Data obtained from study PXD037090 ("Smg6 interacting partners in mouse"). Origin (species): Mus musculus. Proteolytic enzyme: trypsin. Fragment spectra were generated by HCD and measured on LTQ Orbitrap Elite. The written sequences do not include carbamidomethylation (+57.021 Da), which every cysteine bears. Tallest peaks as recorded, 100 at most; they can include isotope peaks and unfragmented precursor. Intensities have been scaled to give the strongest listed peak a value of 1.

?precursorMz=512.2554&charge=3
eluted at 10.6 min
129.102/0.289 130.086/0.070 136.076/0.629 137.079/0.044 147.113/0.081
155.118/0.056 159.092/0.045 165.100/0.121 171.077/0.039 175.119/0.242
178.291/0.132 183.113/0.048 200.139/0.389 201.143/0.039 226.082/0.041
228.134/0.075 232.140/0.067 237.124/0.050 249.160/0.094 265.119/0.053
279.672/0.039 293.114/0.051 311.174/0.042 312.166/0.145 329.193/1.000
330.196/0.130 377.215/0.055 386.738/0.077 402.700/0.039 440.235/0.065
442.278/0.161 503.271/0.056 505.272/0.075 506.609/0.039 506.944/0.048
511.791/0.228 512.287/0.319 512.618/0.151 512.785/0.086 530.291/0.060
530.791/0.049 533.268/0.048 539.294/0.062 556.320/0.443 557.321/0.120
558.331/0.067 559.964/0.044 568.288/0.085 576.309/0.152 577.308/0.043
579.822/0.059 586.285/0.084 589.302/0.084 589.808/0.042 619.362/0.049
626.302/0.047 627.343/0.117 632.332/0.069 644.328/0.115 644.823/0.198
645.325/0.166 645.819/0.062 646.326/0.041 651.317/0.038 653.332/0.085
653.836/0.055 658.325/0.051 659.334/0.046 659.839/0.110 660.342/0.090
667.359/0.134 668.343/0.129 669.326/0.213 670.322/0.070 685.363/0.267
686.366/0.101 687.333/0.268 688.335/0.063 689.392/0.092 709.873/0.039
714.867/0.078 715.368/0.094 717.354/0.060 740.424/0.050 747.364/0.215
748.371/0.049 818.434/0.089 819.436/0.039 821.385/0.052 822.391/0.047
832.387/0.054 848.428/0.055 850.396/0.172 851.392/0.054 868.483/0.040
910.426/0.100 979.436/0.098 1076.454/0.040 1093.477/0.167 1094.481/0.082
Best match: KQAEETYENIPGR - 0.99
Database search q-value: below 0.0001; Protein: Importin-5 (Ipo5, Q8BKC5); Location: 27-39; Observed mass: 1533.744 Da; Residues the ladder does not order: K1-E5
Ions assigned: y3 (329.193), imm Y (136.076), y5 (556.320), b6 (687.333), y6 (685.363), y1 (175.119), b6-H2O (669.326), b7 (850.396), b9 (1093.477), y4 (442.278), y3-NH3 (312.166), y6-H2O (667.359), y3 isotope (330.196), y6-NH3 (668.343), y3++ (165.100), y5 isotope (557.321), y6 isotope (686.366), b8 (979.436), b5 (586.285), b9 isotope (1094.481), y2 (232.140), b6 isotope (688.335), y5-NH3 (539.294), y7 (848.428), b7 isotope (851.392), b7-H2O (832.387), internal-TY (265.119), internal-YE (293.114), internal-TY-CO (237.124), a6 (659.334), imm Y isotope (137.079), b3-NH3 (311.174), b9-NH3 (1076.454)
Apparently also in the isolation window: NIQACKELAQTTR, 3+, precursor 511.60. Ions: b2 (228.134), y3 (377.215), y4 (505.272), y5 (576.309), y6 (689.392), y7 (818.434)